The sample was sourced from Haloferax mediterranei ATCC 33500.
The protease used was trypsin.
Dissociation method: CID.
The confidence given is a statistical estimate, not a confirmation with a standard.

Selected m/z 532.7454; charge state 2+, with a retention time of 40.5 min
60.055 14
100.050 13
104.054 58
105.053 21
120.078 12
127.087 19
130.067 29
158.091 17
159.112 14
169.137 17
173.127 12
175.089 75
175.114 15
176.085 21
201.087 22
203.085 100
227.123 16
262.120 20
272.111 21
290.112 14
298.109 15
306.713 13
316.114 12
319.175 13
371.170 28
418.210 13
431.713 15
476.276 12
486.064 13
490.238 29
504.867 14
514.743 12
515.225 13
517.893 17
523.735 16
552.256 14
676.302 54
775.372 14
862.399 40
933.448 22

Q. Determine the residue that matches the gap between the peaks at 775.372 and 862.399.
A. Taking the difference yields 87.027, in agreement with serine (S), residue mass 87.032.

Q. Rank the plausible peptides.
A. MASVGEEWR
Estimated confidence: 0.99

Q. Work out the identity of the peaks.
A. Imm-M = 104.05, y1-NH3 = 158.09, a2 = 175.09, b2 = 203.09, a3 = 262.12, b3-H2O = 272.11, b3 = 290.11, internal GEE = 316.11, b4-H2O = 371.17, y7(2+) = 431.71, y3 = 490.24, precursor-H2O(2+) = 523.74, y5 = 676.30, y6 = 775.37, y7 = 862.40, y8 = 933.45

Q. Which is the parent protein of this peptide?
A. DUF4872 domain-containing protein (HFX_6060, I3RAC7), residues 279 to 287.